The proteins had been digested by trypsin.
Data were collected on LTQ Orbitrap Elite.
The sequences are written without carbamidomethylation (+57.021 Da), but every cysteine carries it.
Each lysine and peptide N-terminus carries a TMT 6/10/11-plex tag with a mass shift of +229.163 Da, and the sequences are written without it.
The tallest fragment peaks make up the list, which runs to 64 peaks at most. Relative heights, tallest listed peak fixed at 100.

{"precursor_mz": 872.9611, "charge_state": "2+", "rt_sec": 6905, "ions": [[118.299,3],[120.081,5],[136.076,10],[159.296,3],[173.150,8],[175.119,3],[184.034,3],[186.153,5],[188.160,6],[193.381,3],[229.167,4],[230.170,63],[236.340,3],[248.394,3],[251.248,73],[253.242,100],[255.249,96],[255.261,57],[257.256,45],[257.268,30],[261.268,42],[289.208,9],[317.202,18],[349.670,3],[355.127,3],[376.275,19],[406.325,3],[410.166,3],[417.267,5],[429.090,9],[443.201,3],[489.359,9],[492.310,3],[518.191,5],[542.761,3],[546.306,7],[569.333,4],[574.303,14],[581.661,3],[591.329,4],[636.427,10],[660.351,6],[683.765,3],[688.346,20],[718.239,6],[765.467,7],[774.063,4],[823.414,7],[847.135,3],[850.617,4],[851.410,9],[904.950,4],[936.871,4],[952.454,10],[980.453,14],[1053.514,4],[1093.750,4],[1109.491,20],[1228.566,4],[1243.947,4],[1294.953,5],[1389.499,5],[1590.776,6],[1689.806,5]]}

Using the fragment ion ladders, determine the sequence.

The precursor is at m/z 872.9611, its charge is 2+, and its neutral mass is 1743.908 Da.

y ions, from the C-terminus, starting at water plus a proton (19.018):
y1 376.275: +357.257 = K(+229.16)
y2 489.359: +113.084 = L/I
y3 636.427: +147.068 = F
y4 765.467: +129.040 = E
Remaining mass between the last y ion and MH+: 979.45 = a gap of unknown composition

With a proton (1.007) as the starting point, the b ladder from the N-terminus reads:
b1 317.202: +316.195 = S with the terminal +229.16
b3 574.303: +257.101 = a gap, perhaps A + W, or C(+57.02) + P, or E + Q
b4 688.346: +114.043 = N
b5 851.410: +163.064 = Y
b6 980.453: +129.043 = E
b7 1109.491: +129.038 = E
The whole peptide (MH+ - H2O) lies 617.41 above the last b ion, matching a gap of unknown composition

Together the steps give S[257.101 Da]NYEEFLK, with each open stretch written as its mass. Mass does not tell L from I, so L stands for either.

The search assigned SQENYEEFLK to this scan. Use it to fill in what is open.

QE weighs 257.101, for the gap of 257.101.
Calculated mass 1743.909 Da; observed 1743.908 Da.

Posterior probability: 99%
Identified fragments: y1 376.275; y2 489.359; y3 636.427; y4 765.467; b1 317.202; b3 574.303; b4 688.346; b5 851.410; b6 980.453; b7 1109.491; a1 289.208; a2 417.267; a3 546.306; a4 660.351; a5 823.414; a6 952.454; imm F 120.081; imm Y 136.076; whole tag 230.170